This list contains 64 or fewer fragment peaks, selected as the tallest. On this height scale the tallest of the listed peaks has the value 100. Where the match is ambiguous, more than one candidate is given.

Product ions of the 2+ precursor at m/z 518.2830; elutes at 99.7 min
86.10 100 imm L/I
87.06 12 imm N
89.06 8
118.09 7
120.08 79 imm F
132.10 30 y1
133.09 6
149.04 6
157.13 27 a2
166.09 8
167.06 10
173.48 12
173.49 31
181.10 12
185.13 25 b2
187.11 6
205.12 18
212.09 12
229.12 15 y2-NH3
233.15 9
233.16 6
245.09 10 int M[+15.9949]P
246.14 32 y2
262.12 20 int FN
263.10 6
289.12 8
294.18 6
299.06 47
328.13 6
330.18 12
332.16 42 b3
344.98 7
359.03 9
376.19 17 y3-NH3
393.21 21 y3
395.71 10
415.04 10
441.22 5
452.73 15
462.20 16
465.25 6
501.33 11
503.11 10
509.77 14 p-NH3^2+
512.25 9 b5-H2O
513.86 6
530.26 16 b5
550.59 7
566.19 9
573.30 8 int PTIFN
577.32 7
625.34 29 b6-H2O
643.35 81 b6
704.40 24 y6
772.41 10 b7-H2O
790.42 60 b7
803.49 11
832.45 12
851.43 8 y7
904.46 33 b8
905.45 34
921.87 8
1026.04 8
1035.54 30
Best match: AIM[+15.9949]PTIFNL [0.99]
Elemental formula: C48H78N10O13S; Matched intensity: 61%; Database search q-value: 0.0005; Source protein: CLIP-associating protein 1 (CLASP1, Q7Z460); Position in protein: 409-417; Measured neutral mass: 1034.551 Da

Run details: The biological source of the sample is Homo sapiens. Recorded for this sample: run type: fraction series; strain: SK-N-MC expressing HLA-A*02:01; material: cells; health: Ewing sarcoma; treatment: untreated; extract: HLA class I peptides (bb7.2 immunoprecipitation); fraction: 7. No digest: the peptides were measured without adding a protease. Mass spectrometer: Orbitrap Fusion.